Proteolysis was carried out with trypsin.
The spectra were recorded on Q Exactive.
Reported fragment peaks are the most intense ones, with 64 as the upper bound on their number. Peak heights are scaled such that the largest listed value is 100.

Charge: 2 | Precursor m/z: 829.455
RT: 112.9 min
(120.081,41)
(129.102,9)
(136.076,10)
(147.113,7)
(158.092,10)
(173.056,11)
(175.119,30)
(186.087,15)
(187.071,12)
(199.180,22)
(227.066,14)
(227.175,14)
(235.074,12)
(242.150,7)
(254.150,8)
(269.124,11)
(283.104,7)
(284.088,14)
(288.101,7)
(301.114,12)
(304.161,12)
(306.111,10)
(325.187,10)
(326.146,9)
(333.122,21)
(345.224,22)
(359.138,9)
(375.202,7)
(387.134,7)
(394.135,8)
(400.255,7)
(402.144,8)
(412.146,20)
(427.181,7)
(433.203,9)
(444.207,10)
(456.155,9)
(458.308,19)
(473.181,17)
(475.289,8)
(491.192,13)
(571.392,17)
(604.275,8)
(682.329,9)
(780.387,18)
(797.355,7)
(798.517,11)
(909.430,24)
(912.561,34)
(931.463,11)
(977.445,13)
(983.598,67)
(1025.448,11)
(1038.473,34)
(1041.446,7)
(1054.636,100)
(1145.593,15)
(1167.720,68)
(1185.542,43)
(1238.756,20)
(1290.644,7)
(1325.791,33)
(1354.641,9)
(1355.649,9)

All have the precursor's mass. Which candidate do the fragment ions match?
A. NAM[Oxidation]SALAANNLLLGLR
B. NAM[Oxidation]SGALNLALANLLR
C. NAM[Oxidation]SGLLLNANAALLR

It is A, NAM[Oxidation]SALAANNLLLGLR.

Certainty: 0.99
Fragment matches: 158.092 a2, 175.119 y1, 186.087 b2, 199.180 internal LL-CO, 227.175 internal LL, 235.074 internal M[Oxidation]S, 269.124 b3-CH4SO, 288.101 internal AM[Oxidation]S-H2O, 306.111 internal AM[Oxidation]S, 333.122 b3, 345.224 y3, 402.144 b4-H2O, 458.308 y4, 473.181 b5-H2O, 491.192 b5, 571.392 y5, 604.275 b6, 798.517 y7, 912.561 y8, 983.598 y9, 1054.636 y10, 1167.720 y11, 1238.756 y12, 1325.791 y13